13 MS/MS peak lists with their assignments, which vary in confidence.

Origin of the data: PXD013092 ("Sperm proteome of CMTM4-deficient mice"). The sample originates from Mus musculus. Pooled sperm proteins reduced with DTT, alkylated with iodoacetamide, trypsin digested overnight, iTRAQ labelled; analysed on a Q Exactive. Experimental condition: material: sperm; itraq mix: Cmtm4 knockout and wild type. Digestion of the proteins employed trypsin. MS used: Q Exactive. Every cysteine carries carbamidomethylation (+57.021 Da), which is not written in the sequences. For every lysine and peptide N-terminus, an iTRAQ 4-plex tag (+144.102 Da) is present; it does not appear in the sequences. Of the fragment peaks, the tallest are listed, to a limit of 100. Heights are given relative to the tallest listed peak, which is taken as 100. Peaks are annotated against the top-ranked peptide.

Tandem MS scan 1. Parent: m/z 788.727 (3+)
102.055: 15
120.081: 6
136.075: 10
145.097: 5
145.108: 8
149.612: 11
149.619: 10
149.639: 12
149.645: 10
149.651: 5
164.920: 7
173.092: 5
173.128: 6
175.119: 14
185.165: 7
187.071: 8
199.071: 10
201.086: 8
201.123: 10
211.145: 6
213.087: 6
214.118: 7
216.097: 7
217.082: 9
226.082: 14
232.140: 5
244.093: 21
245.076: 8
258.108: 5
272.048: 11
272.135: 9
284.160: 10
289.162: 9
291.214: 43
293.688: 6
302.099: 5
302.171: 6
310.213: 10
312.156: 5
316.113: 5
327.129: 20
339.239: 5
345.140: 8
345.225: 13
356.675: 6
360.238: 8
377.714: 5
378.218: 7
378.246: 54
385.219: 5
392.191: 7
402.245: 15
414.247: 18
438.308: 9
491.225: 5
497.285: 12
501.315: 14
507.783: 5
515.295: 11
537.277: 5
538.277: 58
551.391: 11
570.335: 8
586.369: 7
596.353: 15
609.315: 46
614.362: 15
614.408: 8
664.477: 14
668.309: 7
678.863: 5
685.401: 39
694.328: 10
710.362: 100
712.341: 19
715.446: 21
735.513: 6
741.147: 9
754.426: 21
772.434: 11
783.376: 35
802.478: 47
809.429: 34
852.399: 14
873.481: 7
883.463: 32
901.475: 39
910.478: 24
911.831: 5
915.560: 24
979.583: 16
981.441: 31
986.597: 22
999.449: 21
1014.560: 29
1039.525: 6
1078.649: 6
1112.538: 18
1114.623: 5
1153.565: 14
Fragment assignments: 710.362 y5 | 538.277 y3 | 378.246 y2 | 609.315 y4 | 291.214 y1 | 901.475 b8-H3PO4 | 685.401 b6-H3PO4 | 783.376 b6 | 809.429 y6 | 981.441 b8-H2O | 1014.560 b9-H3PO4 | 910.478 y7 | 244.093 internal NE | 999.449 b8 | 327.129 internal NET-H2O | 712.341 b5 | 414.247 b3-H3PO4 | 1112.538 b9 | 614.362 b5-H3PO4 | 102.055 imm(E) | 852.399 b7-H2O | 226.082 internal NE-H2O | 1153.565 y9 | 345.225 b2 | 515.295 b4-H3PO4 | 772.434 b7-H3PO4 | 199.071 internal SE-H2O | 284.160 internal TVT-H2O | 201.123 internal TV | 694.328 b5-H2O | 217.082 internal SE | 345.140 internal NET | 145.108 intact tag | 360.238 y2-H2O | 214.118 internal VN | 216.097 internal NE-CO | 173.128 internal TV-CO | 302.171 internal TVT | 1039.525 y8 | 173.092 internal TA | 232.140 b1 | 145.097 internal TA-CO
Hits:
  SLS[Phospho]TVASELVNETVTACSK [highly likely, 95%]
Intensity explained: 60%

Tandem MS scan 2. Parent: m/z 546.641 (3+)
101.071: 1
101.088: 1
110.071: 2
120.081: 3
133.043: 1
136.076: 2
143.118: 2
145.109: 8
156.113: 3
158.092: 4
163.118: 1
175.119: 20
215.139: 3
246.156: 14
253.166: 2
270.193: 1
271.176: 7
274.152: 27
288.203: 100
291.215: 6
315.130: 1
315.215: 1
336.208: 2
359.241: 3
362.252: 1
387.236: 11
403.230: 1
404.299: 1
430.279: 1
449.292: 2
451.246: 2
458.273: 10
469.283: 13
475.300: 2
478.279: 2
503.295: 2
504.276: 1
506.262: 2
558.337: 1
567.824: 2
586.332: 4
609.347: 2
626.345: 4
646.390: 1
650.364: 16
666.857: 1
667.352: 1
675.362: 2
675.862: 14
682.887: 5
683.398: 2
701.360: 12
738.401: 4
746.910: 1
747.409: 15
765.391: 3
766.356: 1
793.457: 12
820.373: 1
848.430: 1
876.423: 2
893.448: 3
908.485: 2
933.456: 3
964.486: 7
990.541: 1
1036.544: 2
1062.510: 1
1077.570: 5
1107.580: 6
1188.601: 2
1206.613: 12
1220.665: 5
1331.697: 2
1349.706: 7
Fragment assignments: nothing assigned
Hits: unknown

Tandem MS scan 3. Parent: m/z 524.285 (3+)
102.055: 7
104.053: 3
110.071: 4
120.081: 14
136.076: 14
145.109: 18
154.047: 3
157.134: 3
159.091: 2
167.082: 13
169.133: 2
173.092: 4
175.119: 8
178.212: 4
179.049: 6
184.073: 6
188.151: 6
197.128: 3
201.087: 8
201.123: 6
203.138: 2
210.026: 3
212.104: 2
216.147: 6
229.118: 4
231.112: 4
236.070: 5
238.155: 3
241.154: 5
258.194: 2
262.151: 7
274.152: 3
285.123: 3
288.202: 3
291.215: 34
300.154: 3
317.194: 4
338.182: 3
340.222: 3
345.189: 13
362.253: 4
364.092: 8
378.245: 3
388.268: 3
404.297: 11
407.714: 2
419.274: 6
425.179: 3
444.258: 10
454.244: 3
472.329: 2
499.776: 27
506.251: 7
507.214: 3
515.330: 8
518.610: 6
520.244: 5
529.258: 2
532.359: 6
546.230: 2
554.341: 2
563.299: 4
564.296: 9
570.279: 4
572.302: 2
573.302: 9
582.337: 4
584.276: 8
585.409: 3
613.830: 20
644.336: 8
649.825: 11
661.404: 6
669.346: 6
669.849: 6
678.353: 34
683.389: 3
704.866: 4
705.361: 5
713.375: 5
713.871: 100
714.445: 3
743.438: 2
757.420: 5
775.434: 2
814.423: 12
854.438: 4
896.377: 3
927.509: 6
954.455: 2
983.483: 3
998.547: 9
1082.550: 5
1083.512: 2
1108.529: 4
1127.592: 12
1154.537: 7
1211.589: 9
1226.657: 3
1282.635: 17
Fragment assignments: 291.215 y1 | 678.353 y10²⁺ | 499.776 y7²⁺ | 613.830 y9²⁺ | 145.109 intact tag | 345.189 b2 | 814.423 y5 | 1127.592 y8 | 404.297 y2 | 444.258 b3 | 998.547 y7 | 564.296 y8²⁺ | 573.302 b4 | 644.336 b5 | 515.330 y3-NH3 | 102.055 imm(E) | 216.147 b1 | 669.849 y10-NH3²⁺ | 188.151 a1 | 518.610 prec-NH3³⁺ | 927.509 y6 | 532.359 y3 | 669.346 y10-H2O²⁺ | 757.420 b6 | 317.194 a2 | 104.053 imm(M) | 300.154 internal VEA | 683.389 y4 | 1226.657 y9 | 407.714 y5²⁺
Hits:
  AEVEAIMEQLK and a sodium ion in place of a proton (+21.982 Da), position not fixed by the fragments [highly likely, 90%]

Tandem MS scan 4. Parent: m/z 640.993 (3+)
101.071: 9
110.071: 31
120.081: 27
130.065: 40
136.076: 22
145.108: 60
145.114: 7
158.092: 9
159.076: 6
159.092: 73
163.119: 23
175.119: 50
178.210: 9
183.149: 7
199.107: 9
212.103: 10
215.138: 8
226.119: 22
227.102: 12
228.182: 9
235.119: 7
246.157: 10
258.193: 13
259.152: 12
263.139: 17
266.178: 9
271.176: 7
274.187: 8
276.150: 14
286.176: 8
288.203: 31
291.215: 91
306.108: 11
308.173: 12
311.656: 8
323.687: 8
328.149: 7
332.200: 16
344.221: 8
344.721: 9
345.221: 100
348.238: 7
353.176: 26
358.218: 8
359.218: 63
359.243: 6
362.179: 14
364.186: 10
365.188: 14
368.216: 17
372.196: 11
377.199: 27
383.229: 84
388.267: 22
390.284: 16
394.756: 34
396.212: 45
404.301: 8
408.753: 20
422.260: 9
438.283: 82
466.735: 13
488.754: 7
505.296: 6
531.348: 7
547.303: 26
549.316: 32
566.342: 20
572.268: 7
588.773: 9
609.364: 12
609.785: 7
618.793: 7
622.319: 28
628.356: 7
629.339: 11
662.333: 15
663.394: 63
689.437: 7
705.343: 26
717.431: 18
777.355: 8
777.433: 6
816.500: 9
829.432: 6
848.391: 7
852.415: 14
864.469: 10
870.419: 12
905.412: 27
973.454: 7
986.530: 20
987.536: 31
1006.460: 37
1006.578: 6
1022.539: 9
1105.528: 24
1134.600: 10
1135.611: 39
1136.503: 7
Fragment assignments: 291.215 y1 | 438.283 y2 | 159.092 imm(W) | 663.394 y4 | 145.108 intact tag | 396.212 b2 | 549.316 y3-NH3 | 110.071 imm(H) | 120.081 imm(F) | 705.343 b5-H2O | 353.176 b5-H2O²⁺ | 566.342 y3 | 368.216 a2 | 332.200 y4²⁺ | 362.179 b5²⁺ | 852.415 b6-H2O | 259.152 b1 | 870.419 b6 | 864.469 y6 | 101.071 imm(Q) | 311.656 b4²⁺ | 323.687 y4-NH3²⁺ | 274.187 y1-NH3 | 328.149 internal PET | 572.268 b8²⁺ | 777.433 y5
Hits:
  NHPETFWSNPQFK isolated at M+1 [almost certain, 99%]
Intensity explained: 36%

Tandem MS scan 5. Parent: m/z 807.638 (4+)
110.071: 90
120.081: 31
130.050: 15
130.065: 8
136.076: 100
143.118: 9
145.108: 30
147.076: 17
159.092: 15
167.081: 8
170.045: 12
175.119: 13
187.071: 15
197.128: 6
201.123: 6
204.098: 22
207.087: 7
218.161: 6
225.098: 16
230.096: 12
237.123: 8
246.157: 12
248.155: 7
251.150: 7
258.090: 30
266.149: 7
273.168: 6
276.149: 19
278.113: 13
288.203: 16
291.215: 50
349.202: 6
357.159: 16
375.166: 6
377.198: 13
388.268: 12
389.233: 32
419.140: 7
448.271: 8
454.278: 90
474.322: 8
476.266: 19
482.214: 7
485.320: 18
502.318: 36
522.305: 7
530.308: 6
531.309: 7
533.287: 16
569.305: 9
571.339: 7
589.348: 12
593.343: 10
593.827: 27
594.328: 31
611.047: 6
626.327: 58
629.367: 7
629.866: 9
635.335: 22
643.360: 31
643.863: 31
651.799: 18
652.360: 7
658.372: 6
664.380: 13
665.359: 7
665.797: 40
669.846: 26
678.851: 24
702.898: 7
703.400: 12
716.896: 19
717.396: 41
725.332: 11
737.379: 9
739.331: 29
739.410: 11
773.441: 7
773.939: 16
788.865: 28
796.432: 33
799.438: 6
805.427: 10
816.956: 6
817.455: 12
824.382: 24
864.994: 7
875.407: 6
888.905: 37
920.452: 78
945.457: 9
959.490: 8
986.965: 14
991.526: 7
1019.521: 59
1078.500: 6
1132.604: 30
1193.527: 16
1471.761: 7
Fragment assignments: 136.076 imm(Y) | 454.278 y2 | 110.071 imm(H) | 626.327 y4 | 291.215 y1 | 665.797 b11²⁺ | 888.905 b15²⁺ | 796.432 y6 | 120.081 imm(F) | 145.108 intact tag | 739.331 b12²⁺ | 788.865 b13²⁺ | 824.382 b14²⁺ | 476.266 b3 | 276.149 y3-H2O²⁺ | 533.287 b4 | 1193.527 b10 | 986.965 b17-H2O²⁺ | 278.113 internal YN | 377.198 b2 | 246.157 b1 | 739.410 y5 | 737.379 b6 | 569.305 y3 | 448.271 a3 | 959.490 y7 | 349.202 a2 | 218.161 a1 | 1078.500 b9
Hits:
  TMVGFGPEDDHFVAELTYNYGIGDYK isolated at M+1 [almost certain, 98%]
Intensity explained: 44%

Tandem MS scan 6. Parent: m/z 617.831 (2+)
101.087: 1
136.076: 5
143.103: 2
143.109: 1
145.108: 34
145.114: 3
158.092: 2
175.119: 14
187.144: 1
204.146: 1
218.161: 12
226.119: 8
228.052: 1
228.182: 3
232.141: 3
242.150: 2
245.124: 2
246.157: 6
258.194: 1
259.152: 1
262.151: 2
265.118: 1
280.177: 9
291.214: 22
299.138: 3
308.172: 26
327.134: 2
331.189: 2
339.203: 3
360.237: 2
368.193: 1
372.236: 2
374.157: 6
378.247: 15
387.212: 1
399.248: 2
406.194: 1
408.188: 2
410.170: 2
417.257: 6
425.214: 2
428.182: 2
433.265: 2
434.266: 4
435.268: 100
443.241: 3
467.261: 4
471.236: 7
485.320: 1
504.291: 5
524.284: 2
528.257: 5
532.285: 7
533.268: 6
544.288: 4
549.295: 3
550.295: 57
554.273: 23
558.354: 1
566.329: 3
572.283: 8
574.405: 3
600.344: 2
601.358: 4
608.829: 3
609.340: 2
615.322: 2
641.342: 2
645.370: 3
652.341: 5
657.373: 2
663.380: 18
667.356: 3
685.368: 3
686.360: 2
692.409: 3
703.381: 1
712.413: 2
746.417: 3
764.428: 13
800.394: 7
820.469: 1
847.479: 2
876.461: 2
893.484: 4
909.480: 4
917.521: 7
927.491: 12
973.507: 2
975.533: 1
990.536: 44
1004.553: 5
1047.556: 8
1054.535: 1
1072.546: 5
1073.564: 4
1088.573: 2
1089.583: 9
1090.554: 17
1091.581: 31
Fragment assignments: 435.268 y3 | 550.295 y4 | 145.108 intact tag | 308.172 b1 | 554.273 b3-H2O | 291.214 y1 | 663.380 y5 | 378.247 y2 | 764.428 y6 | 927.491 y7 | 280.177 a1 | 572.283 b3 | 532.285 y4-H2O | 800.394 b5 | 471.236 b2 | 533.268 y4-NH3 | 417.257 y3-H2O | 136.076 imm(Y) | 544.288 a3 | 909.480 y7-H2O | 608.829 prec-H2O²⁺ | 443.241 a2 | 645.370 y5-H2O | 667.356 b4-H2O | 685.368 b4 | 746.417 y6-H2O | 657.373 a4 | 360.237 y2-H2O | 265.118 internal YT
Hits:
  YYTLN[Deamidated]GSK [almost certain, 99%]
Intensity explained: 57%

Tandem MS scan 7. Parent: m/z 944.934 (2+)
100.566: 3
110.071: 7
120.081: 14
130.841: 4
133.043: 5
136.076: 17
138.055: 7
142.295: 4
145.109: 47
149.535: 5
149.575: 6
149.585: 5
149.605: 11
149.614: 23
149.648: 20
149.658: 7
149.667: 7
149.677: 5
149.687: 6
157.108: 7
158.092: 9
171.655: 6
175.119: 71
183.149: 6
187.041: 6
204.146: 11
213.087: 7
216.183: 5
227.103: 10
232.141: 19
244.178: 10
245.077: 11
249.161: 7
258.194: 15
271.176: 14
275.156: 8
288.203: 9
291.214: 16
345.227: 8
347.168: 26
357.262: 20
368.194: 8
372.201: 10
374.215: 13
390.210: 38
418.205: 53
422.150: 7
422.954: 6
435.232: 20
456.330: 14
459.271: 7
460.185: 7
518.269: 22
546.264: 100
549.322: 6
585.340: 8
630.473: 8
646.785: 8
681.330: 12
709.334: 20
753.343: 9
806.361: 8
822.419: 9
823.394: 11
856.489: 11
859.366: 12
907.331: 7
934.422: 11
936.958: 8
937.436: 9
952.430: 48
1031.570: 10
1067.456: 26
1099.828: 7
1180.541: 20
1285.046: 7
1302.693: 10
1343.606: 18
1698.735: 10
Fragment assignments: 546.264 b4 | 175.119 y1 | 418.205 b3 | 952.430 y7 | 145.109 intact tag | 390.210 a3 | 1067.456 y8 | 347.168 b2 | 518.269 a4 | 709.334 b5 | 232.141 b1 | 1343.606 y10 | 136.076 imm(Y) | 120.081 imm(F) | 271.176 y2-NH3 | 681.330 a5 | 934.422 y7-H2O | 245.077 internal DE | 823.394 y6 | 204.146 a1 | 288.203 y2 | 937.436 b7 | 158.092 y1-NH3 | 822.419 b6 | 806.361 y6-NH3 | 157.108 y1-H2O | 422.150 internal NCF | 133.043 imm(C(cam))
Hits:
  SS[Formyl]AQYIDENCFNLR [highly likely, 85%]
  other [less likely, 15%]
Intensity explained: 58%

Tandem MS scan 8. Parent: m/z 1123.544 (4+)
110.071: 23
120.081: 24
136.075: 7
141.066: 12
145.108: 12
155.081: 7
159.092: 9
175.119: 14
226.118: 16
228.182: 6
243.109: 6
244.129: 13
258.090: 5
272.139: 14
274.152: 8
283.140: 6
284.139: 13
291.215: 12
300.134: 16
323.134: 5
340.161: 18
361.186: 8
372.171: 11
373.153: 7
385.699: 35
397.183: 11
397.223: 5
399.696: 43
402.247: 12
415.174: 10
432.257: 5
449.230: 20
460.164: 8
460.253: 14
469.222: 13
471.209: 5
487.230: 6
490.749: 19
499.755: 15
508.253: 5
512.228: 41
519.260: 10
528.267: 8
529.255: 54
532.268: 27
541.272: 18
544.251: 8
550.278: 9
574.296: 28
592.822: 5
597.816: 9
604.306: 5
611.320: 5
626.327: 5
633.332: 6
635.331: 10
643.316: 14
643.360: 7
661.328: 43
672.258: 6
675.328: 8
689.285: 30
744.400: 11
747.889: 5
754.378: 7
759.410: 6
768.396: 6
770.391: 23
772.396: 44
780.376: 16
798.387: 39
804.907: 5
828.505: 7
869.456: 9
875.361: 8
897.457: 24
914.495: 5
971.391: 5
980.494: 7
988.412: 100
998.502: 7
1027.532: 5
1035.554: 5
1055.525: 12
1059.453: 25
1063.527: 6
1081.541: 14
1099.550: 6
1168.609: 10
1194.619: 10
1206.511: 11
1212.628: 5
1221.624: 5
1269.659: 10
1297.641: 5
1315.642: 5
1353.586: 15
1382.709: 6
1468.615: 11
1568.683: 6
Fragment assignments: 574.296 y10-NH3²⁺ | 897.457 y16-NH3²⁺ | 120.081 imm(F) | 110.071 imm(H) | 175.119 y1 | 145.108 intact tag | 136.075 imm(Y) | 759.410 y7 | 611.320 y11²⁺ | 1035.554 y9 | 1297.641 b11-H2O | 1315.642 b11 | 914.495 b7 | 1221.624 y11
Hits:
  ISPETLEQDGTVLLPDCHTEGQN[Deamidated]ILFTDGEYINQIAASR isolated at M+1 [less likely, 20%]
  ISPETLEQDGTVLLPDCHTEGQNILFTDGEYINQIAASR isolated at M+2 [less likely, 15%]
  other [more likely than not, 65%]
Deamidation and a 13C precursor both add about 1 Da.

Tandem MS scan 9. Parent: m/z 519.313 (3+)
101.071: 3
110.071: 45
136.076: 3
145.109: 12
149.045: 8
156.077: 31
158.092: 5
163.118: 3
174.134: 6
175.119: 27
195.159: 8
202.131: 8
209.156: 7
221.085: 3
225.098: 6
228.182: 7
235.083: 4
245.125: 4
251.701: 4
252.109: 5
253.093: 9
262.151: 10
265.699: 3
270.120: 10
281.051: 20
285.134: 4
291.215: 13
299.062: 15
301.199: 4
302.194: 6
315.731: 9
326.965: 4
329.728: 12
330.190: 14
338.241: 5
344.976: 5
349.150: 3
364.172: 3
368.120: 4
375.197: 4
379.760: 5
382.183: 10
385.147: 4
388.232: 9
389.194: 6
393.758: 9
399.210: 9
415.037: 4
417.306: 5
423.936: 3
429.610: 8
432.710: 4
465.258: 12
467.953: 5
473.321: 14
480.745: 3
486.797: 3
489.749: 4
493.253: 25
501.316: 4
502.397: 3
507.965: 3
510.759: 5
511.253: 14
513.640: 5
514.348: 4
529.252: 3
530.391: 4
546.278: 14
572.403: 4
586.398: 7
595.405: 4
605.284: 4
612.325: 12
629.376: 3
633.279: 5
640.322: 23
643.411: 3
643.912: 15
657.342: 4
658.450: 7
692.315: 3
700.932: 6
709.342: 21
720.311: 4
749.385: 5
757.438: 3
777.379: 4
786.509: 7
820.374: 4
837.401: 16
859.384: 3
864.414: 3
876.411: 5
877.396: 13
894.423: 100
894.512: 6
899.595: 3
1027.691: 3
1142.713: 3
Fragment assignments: 110.071 imm(H) | 156.077 y1 | 640.322 y4-NH3 | 643.912 b7²⁺ | 145.109 intact tag | 329.728 b3²⁺ | 270.120 y2 | 393.758 b4²⁺ | 253.093 y2-NH3 | 786.509 b4 | 586.398 b6²⁺ | 209.156 b1²⁺ | 658.450 b3 | 700.932 b8²⁺ | 513.640 prec-NH3³⁺ | 417.306 b1 | 252.109 y2-H2O | 530.391 b2 | 657.342 y4 | 385.147 y3 | 514.348 internal QLK | 501.316 internal LKN[Deamidated] | 368.120 y3-NH3 | 899.595 b5 | 629.376 internal QLKN[Deamidated] | 101.071 imm(Q) | 265.699 b2²⁺ | 502.397 a2
Hits:
  KIQQLKN[Deamidated]NH [almost certain, 99%]
Intensity explained: 30%

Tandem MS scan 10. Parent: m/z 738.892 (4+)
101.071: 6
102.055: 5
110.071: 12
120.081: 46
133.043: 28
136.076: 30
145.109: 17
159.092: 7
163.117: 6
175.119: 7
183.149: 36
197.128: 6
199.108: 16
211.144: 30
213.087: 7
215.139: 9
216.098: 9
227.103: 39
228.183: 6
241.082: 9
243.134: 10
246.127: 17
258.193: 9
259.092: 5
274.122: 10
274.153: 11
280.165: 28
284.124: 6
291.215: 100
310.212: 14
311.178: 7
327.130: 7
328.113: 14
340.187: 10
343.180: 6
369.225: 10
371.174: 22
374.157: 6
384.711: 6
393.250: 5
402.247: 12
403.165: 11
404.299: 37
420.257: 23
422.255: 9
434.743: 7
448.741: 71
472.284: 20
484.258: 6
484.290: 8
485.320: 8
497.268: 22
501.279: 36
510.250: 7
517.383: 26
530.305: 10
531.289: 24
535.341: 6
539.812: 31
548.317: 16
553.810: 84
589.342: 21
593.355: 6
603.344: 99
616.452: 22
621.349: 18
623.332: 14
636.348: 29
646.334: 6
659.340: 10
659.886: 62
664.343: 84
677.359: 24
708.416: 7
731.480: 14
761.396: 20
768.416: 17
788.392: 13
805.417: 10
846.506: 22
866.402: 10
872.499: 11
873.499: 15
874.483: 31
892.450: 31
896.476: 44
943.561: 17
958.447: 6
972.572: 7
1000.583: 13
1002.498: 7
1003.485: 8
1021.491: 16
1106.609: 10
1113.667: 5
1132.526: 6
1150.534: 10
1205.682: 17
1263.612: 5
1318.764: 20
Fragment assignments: 291.215 y1 | 603.344 b9²⁺ | 553.810 b8²⁺ | 448.741 b6²⁺ | 659.886 b10²⁺ | 120.081 imm(F) | 896.476 b6 | 183.149 internal PL-CO | 892.450 y6 | 211.144 internal PL | 133.043 imm(C(cam)) | 677.359 y4 | 531.289 y3-NH3 | 420.257 y2 | 371.174 internal PIC | 497.268 b7²⁺ | 1318.764 b10 | 621.349 b4 | 246.127 internal IC-CO | 145.109 intact tag | 1205.682 b9 | 768.416 b5 | 548.317 y3 | 1021.491 y7 | 623.332 internal PLHFQ | 310.212 internal PLV | 788.392 y5-NH3 | 110.071 imm(H) | 402.247 y2-H2O | 274.153 b1 | 403.165 internal CLE | 1106.609 b8 | 1150.534 y8 | 243.134 internal LE | 274.122 internal IC | 530.305 y3-H2O | 805.417 y5 | 216.098 internal SQ | 215.139 internal LE-CO | 241.082 internal EE-H2O | 1003.485 y7-H2O | 484.290 b3 | 510.250 internal HFQP | 311.178 b4²⁺ | 708.416 b11²⁺ | 593.355 a4 | 484.258 internal LPIC | 101.071 imm(Q) | 384.711 b5²⁺ | 1132.526 y8-H2O | 102.055 imm(E) | 1263.612 y9 | 259.092 internal EE
Hits:
  EPLHFQPLVLPICLEESQEQEK isolated at M+1 [almost certain, 99%]
Intensity explained: 60%

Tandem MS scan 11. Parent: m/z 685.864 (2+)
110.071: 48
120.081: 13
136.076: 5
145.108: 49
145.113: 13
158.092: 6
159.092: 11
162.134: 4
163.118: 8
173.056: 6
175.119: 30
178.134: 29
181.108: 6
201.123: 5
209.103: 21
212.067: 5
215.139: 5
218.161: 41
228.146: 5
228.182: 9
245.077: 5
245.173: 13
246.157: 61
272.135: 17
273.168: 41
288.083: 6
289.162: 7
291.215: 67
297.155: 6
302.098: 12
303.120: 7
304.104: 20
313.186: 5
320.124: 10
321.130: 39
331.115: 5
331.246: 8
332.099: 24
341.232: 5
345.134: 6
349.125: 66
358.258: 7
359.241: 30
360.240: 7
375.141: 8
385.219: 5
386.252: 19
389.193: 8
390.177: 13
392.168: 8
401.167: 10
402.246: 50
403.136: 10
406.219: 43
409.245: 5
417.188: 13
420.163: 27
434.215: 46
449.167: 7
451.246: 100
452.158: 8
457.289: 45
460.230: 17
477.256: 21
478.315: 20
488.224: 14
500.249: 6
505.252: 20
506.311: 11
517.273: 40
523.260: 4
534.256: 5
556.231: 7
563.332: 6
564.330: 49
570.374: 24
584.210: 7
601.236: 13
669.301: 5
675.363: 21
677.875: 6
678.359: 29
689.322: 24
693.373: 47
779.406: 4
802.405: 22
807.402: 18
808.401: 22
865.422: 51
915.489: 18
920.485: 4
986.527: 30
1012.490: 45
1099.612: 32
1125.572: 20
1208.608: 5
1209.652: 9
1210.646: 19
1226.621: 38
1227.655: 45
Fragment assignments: 451.246 y2 | 291.215 y1 | 246.157 b1 | 865.422 y6 | 145.108 intact tag | 564.330 y3 | 693.373 y4 | 434.215 y2-NH3 | 1012.490 y7 | 218.161 a1 | 359.241 b2 | 678.359 b5 | 808.401 y5 | 675.363 y4-H2O | 1125.572 y8 | 478.315 a3 | 807.402 b6 | 120.081 imm(F) | 302.098 internal GDE | 506.311 b3 | 320.124 internal FGD | 331.246 a2 | 449.167 internal FGDE | 563.332 b4 | 341.232 b2-H2O | 779.406 a6 | 920.485 b7
Hits:
  TLFGDELCK [almost certain, 99%]
Intensity explained: 40%

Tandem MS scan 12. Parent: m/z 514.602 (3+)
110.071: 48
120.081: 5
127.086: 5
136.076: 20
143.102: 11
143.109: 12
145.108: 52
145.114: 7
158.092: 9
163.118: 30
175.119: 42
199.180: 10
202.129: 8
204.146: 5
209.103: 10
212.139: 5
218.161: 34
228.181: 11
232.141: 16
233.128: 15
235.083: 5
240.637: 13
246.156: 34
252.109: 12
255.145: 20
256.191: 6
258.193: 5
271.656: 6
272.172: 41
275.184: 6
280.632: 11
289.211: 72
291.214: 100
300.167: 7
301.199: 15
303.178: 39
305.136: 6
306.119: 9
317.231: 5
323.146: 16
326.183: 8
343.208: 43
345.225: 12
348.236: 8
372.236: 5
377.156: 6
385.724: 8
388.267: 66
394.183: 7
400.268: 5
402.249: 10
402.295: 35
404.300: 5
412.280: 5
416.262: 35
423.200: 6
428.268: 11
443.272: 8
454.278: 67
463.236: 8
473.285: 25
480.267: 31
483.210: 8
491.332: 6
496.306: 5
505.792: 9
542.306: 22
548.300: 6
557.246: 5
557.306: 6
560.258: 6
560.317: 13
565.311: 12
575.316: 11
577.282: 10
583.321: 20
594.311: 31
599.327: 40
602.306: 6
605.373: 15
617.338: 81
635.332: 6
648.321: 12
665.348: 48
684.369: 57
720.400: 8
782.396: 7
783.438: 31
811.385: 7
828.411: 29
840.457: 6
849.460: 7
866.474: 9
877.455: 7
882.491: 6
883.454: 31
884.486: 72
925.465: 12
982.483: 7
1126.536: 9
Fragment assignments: 617.338 b6 | 388.267 a3 | 145.108 intact tag | 110.071 imm(H) | 665.348 y6 | 343.208 y3 | 175.119 y1 | 272.172 y2 | 599.327 b6-H2O | 303.178 b2 | 416.262 b3 | 480.267 y4 | 594.311 y5 | 828.411 y7 | 473.285 b4 | 542.306 b5-H2O | 255.145 y2-NH3 | 136.076 imm(Y) | 232.141 b1 | 323.146 internal ANH | 560.317 b5 | 240.637 y4²⁺ | 925.465 y8 | 252.109 internal NH | 648.321 y6-NH3 | 209.103 internal HA | 577.282 y5-NH3 | 158.092 y1-NH3 | 1126.536 y11 | 326.183 y3-NH3 | 463.236 y8²⁺ | 982.483 y9 | 849.460 a8 | 394.183 internal ANHA | 811.385 y7-NH3 | 877.455 b8 | 275.184 a2 | 204.146 a1
Hits:
  SAIGSGPYANHAPR [almost certain, 99%]
Intensity explained: 48%

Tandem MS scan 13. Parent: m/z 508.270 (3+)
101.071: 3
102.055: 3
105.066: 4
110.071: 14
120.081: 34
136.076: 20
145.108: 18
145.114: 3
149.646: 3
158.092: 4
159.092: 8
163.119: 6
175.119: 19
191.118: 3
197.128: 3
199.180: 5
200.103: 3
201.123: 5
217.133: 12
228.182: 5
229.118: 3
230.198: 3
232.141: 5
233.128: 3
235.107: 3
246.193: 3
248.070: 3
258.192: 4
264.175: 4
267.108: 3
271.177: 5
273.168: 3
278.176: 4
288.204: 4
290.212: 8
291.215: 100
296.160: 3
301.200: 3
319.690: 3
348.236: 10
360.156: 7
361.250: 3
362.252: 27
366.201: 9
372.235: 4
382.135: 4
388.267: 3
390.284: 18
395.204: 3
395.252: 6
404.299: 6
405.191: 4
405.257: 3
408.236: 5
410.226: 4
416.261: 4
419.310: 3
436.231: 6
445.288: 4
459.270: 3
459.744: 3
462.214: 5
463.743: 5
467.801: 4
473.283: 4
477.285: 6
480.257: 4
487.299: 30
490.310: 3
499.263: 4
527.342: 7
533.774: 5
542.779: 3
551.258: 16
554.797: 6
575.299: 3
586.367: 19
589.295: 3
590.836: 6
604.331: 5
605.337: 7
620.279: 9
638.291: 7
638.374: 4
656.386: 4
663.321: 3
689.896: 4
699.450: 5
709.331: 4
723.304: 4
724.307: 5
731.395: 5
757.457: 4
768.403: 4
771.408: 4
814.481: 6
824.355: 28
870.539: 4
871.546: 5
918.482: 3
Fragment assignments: 487.299 y4 | 824.355 b7 | 136.076 imm(Y) | 175.119 y1 | 586.367 y5 | 145.108 intact tag | 551.258 b4 | 620.279 b5-H2O | 638.291 b5 | 814.481 y7 | 436.231 b3 | 699.450 y6 | 271.177 y2-NH3 | 408.236 a3 | 158.092 y1-NH3 | 288.204 y2 | 709.331 b6 | 416.261 y3 | 273.168 b2 | 101.071 imm(Q)
Hits:
  AGYDSADLVAQLR [almost certain, 99%]
Intensity explained: 29%